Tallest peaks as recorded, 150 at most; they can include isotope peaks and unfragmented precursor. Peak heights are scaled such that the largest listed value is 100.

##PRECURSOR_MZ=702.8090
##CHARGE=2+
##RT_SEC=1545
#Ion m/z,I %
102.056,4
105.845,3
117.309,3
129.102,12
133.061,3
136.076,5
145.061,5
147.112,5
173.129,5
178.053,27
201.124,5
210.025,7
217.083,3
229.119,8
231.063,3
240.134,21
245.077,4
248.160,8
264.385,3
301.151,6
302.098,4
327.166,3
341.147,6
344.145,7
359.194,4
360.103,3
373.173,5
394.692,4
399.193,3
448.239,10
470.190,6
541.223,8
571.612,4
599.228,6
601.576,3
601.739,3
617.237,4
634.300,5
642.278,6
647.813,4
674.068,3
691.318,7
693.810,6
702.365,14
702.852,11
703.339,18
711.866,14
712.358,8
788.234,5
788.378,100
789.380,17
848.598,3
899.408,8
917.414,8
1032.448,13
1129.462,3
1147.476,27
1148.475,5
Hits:
1. GSLDDEPGGEAETK	confident, 99%
PTMs: none
Chemical formula: C56H89N15O27
Precursor error: -1.3 ppm
Intensity explained: 68%
Bonds covered: 10 of 13
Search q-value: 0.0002
Source protein: Elongation factor Ts, mitochondrial (TSFM, P43897)
Position in protein: 269-282
Species: Homo sapiens
Residues whose order the peaks leave open: G1-S2, G9-E10, A11-E12
Peak annotations: 147.112 y_1, 248.160 y_2, 448.239 y_4, 634.300 y_6, 691.318 y_7, 788.378 y_8, 394.692 y_8²⁺, 917.414 y_9, 1032.448 y_10, 1147.476 y_11, 145.061 b_2, 373.173 b_4, 617.237 b_6, 129.102 y_1-H2O, 359.194 y_3-H2O, 899.408 y_9-H2O, 1129.462 y_11-H2O, 240.134 b_3-H2O, 470.190 b_5-H2O, 599.228 b_6-H2O, 693.810 prec-H2O²⁺, 173.129 int. SL-CO, 201.124 int. SL, 217.083 int. DE-CO, 229.119 int. LD, 231.063 int. DD, 245.077 int. DE, 341.147 int. EPGG, 344.145 int. LDD, 360.103 int. DDE, 541.223 int. PGGEAE, 102.056 immonium E, 789.380 y_8 iso1, 1148.475 y_11 iso1

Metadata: The sample is from Homo sapiens. Sample conditions: material: brain; extract: sarkosyl-insoluble fraction; method: label-free LC-MS/MS, Q Exactive Plus. Digest: trypsin. MS/MS fragmentation: HCD.